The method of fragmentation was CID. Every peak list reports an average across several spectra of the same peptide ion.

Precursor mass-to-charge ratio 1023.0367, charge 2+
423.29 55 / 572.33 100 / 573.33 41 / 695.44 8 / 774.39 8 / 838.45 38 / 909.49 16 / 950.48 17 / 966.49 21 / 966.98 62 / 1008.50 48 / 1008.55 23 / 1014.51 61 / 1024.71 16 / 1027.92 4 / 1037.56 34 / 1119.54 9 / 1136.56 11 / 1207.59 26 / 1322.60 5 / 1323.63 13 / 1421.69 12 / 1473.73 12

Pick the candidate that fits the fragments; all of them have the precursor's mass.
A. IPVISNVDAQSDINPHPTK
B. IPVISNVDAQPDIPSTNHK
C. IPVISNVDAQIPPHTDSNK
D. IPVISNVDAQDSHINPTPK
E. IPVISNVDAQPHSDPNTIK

Select E (IPVISNVDAQPHSDPNTIK). Matched b and y ion counts: 10 for A, 10 for B, 10 for C, 10 for D and 13 for E.

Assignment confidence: almost certain, 99%
Fragment assignments: b4 at 423.29 | y5 at 572.33 | y5 M+1 at 573.33 | y7 at 774.39 | b8 at 838.45 | b9 at 909.49 | y18^2 at 966.49 | y9 at 1008.50 | parent-NH3^2 at 1014.51 | b10 at 1037.56 | y10-NH3 at 1119.54 | y10 at 1136.56 | y11 at 1207.59 | y12 at 1322.60 | y13 at 1421.69 | b14 at 1473.73